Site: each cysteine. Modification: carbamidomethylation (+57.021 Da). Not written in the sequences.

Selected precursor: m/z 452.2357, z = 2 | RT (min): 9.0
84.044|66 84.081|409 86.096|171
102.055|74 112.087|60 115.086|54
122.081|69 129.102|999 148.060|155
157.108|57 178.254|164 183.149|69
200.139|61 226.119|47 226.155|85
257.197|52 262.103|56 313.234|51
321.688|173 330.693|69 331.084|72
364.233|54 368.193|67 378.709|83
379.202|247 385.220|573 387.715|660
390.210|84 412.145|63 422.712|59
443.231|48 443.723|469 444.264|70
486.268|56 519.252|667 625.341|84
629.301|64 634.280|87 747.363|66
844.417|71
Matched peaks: 148.06 (y1), 262.10 (y2), 519.25 (y4), 634.28 (y5), 747.36 (y6), 385.22 (b3), 486.27 (b4), 321.69 (b5²⁺), 378.71 (b6²⁺), 368.19 (b3-NH3), 625.34 (b5-NH3), 443.23 (precursor-H2O²⁺), 443.72 (precursor-NH3²⁺), 84.04 (immonium E-H2O), 86.10 (immonium L/I), 102.06 (immonium E), 112.09 (immonium R-NH3)
Candidate: RIDTRNE (confidence 0.99)
Elemental formula: C35H62N14O14; Calculated mass: 902.4570 Da; Share of listed intensity explained: 45%; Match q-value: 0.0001; From protein: Endoplasmic reticulum chaperone BiP (HSPA5, P11021); Residues: 558-564; Species: Homo sapiens

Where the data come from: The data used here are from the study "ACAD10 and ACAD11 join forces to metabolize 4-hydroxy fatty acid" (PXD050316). This sample is of Homo sapiens origin. Sample details: material: cell lysate affinity pull-down; extract: anti-HA pull-down. Digestion was done with Glu-C. Instrument: Orbitrap Fusion Lumos, HCD.